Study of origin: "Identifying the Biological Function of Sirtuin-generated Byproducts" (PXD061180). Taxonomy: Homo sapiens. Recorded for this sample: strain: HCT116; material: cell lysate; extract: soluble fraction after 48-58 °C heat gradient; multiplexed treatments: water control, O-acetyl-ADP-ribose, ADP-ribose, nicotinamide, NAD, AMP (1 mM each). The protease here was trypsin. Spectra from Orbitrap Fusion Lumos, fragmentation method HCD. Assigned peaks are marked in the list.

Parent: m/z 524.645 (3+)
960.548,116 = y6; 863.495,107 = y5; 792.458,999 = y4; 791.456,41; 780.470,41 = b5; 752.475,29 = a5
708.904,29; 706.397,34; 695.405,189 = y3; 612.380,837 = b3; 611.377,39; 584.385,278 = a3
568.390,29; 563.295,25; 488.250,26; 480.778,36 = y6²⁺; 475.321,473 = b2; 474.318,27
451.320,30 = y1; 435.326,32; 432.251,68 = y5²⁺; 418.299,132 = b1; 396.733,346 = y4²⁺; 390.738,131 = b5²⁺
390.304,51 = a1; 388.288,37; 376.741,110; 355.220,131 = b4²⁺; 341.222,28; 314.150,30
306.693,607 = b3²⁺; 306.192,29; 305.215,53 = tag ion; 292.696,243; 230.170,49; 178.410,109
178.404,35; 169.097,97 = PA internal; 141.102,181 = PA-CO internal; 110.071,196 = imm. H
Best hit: (tmtpro)-IGHPAPN(-nh3)FK(tmtpro)
Confidence: fair